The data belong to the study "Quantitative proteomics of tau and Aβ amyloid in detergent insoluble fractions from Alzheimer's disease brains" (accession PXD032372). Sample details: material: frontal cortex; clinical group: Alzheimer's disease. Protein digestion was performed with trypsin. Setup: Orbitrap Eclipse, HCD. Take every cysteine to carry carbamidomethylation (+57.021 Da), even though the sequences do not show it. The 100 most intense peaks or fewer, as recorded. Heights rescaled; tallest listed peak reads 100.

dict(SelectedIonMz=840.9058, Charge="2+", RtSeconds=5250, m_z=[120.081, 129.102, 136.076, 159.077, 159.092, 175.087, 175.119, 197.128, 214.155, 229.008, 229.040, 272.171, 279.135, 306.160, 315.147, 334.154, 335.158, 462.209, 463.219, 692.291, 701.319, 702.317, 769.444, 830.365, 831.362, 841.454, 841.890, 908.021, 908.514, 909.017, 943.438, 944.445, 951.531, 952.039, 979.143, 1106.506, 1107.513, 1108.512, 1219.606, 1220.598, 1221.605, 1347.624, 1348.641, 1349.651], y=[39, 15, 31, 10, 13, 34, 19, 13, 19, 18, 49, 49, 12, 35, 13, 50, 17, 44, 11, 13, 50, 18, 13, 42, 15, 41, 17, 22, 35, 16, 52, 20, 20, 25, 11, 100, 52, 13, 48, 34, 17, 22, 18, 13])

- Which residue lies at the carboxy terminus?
  Arginine, symbol R.

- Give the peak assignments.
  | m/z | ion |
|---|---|
| 175.119 | y1 |
| 272.171 | y2 |
| 701.319 | y6 |
| 830.365 | y7 |
| 943.438 | y8 |
| 1106.506 | y9 |
| 1219.606 | y10 |
| 334.154 | b2 |
| 462.209 | b3 |
| 463.219 | y8-H2O^2+ |
| 306.160 | a2 |
| 315.147 | internal WQ |
| 120.081 | imm(F) |
| 136.076 | imm(Y) |
| 159.092 | imm(W) |
| 335.158 | b2 iso1 |
| 702.317 | y6 iso1 |
| 831.362 | y7 iso1 |
| 944.445 | y8 iso1 |
| 1107.513 | y9 iso1 |
| 1108.512 | y9 iso2 |

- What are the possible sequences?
  FWQIYIEGQDEPR - 99%

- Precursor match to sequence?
  Using the theoretical m/z of 840.9045, one obtains an error of +1.6 ppm.

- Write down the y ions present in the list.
  y1, y2, y6, y7, y8, y9 and y10.